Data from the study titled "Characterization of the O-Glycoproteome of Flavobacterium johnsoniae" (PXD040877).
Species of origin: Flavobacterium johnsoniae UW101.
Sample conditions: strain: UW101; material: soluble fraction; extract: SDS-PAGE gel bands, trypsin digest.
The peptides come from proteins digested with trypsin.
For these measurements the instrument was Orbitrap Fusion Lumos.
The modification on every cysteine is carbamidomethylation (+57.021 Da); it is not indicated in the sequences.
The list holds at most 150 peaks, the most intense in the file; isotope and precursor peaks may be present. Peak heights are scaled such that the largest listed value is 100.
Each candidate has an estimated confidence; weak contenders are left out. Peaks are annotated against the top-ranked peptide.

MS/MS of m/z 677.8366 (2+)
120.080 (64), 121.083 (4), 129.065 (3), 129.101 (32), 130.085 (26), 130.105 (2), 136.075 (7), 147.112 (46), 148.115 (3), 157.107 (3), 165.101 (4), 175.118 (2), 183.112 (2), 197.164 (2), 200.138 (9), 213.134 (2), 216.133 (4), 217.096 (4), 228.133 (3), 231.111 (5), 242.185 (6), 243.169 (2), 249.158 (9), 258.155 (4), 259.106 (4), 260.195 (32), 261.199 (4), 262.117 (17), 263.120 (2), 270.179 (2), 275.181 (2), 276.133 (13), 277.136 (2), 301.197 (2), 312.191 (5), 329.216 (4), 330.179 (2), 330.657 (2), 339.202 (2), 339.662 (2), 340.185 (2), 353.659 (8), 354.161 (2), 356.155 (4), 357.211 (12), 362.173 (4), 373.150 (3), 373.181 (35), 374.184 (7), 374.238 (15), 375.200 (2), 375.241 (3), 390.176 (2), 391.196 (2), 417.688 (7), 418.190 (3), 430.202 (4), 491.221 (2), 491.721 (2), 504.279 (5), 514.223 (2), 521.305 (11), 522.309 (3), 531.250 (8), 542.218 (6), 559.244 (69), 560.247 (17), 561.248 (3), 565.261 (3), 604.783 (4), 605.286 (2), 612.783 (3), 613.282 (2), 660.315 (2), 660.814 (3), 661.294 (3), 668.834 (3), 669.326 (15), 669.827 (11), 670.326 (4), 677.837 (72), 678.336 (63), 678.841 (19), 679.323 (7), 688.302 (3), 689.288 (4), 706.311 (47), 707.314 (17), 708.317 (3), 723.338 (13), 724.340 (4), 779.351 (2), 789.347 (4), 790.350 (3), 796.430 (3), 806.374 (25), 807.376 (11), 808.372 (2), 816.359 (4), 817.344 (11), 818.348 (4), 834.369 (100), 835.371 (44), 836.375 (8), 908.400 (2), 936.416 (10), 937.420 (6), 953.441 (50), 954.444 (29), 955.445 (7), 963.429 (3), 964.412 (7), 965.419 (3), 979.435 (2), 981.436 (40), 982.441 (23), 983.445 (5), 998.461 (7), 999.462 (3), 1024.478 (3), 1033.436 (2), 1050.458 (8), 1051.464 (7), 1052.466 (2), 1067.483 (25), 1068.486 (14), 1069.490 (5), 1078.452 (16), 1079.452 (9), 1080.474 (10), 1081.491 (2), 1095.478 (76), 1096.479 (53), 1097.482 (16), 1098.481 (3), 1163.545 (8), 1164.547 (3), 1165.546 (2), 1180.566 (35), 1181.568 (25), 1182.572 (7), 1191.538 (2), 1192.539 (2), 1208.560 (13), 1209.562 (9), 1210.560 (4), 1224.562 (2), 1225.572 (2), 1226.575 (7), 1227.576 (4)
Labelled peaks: 147.112 is y1+, 260.195 is y2+, 374.238 is y3+, 521.305 is y4+, 796.430 is y6+, 258.155 is b2+, 373.181 is b3+, 430.202 is b4+, 559.244 is b5+, 706.311 is b6+, 353.659 is b6++, 834.369 is b7+, 417.688 is b7++, 981.436 is b8+, 491.221 is b8++, 1095.478 is b9+, 1208.560 is b10+, 604.783 is b10++, 129.101 is y1-H2O+, 130.085 is y1-NH3+, 242.185 is y2-H2O+, 243.169 is y2-NH3+, 357.211 is y3-NH3+, 504.279 is y4-NH3+, 1180.566 is y10-H2O+, 356.155 is b3-NH3+, 542.218 is b5-NH3+, 688.302 is b6-H2O+, 689.288 is b6-NH3+, 816.359 is b7-H2O+, 817.344 is b7-NH3+, 963.429 is b8-H2O+, 964.412 is b8-NH3+, 1078.452 is b9-NH3+, 1191.538 is b10-NH3+, 531.250 is a5+, 806.374 is a7+, 953.441 is a8+, 1067.483 is a9+, 668.834 is prec-H2O++, 669.326 is prec-NH3++, 677.837 is prec++, 200.138 is int NL-CO, 228.133 is int NL, 262.117 is int FN, 276.133 is int FQ, 375.200 is int FNL, 390.176 is int QFN, 120.080 is Imm-F, 121.083 is Imm-F M+1, 130.105 is y1-H2O+ M+1, 148.115 is y1+ M+1, 261.199 is y2+ M+1, 263.120 is int FN M+1, 277.136 is int FQ M+1, 354.161 is b6++ M+1, 374.184 is b3+ M+1, 375.241 is y3+ M+1, 418.190 is b7++ M+1, 491.721 is b8++ M+1, 522.309 is y4+ M+1, 560.247 is b5+ M+1, 561.248 is b5+ M+2, 605.286 is b10++ M+1, 669.827 is prec-NH3++ M+1, 670.326 is prec-NH3++ M+2, 678.336 is prec++ M+1, 678.841 is prec++ M+2, 707.314 is b6+ M+1, 708.317 is b6+ M+2, 807.376 is a7+ M+1, 808.372 is a7+ M+2, 818.348 is b7-NH3+ M+1, 835.371 is b7+ M+1, 836.375 is b7+ M+2, 954.444 is a8+ M+1, 955.445 is a8+ M+2, 965.419 is b8-NH3+ M+1, 982.441 is b8+ M+1, 983.445 is b8+ M+2, 1068.486 is a9+ M+1, 1069.490 is a9+ M+2, 1079.452 is b9-NH3+ M+1, 1096.479 is b9+ M+1, 1097.482 is b9+ M+2, 1098.481 is b9+ M+3, 1181.568 is y10-H2O+ M+1, 1182.572 is y10-H2O+ M+2, 1192.539 is b10-NH3+ M+1, 1209.562 is b10+ M+1, 1210.560 is b10+ M+2
Call: RTN[+0.9840]GEFQFNLK (confidence 99%)
Calculated mass: 1353.6677 Da
Error: -6.7 ppm
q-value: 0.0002
Source protein: DUF1508 domain-containing protein (Fjoh_4207, A5FC54)
Location: 9-19
Taxon: Flavobacterium johnsoniae